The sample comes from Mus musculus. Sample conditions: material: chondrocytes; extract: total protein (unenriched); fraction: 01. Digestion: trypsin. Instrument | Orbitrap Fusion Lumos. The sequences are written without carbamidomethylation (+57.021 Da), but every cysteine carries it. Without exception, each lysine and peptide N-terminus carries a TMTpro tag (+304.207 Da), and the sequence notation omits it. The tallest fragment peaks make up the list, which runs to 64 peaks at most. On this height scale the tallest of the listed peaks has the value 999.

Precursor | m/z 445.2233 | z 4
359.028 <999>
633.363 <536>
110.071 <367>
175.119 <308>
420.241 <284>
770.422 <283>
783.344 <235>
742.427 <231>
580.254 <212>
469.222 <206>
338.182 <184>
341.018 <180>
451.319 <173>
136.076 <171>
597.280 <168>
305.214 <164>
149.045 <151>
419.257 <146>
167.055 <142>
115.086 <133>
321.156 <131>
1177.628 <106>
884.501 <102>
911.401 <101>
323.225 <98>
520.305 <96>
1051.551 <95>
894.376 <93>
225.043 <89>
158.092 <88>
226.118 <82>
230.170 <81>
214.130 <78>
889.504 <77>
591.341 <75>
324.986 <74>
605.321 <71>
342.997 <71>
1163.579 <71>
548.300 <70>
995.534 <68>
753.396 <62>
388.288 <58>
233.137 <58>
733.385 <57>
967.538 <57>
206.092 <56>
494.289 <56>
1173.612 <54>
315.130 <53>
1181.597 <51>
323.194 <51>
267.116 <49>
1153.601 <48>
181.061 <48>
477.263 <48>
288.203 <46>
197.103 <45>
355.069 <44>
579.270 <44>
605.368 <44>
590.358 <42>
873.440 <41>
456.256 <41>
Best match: DGRHPQGEQMYR [almost certain, 99%]
Modified residues: only the fixed ones; Theoretical neutral mass: 1776.8650 Da; Error: -0.5 ppm; Backbone bonds with an ion: 10 of 11; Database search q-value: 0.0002; Protein: Plectin (Plec, Q9QXS1); Position in protein: 609-620; Protein's organism: Mus musculus; Precursor neutral mass: 1776.864 Da; Residues the ladder does not order: G7-E8
Ions assigned: b3 (633.363), immonium H (110.071), y1 (175.119), b1 (420.241), b4 (770.422), y6 (783.344), a4 (742.427), y4-NH3 (580.254), y3 (469.222), y2 (338.182), immonium Y (136.076), y4 (597.280), whole tag (305.214), y2-NH3 (321.156), y7 (911.401), y7-NH3 (894.376), y1-NH3 (158.092), PQ internal (226.118), GR internal (214.130), b8-H2O (1163.579), b6 (995.534), b4-NH3 (753.396), a6 (967.538), QGE internal (315.130), b8 (1181.597), a8 (1153.601), b2 (477.263), y4-H2O (579.270), a3 (605.368)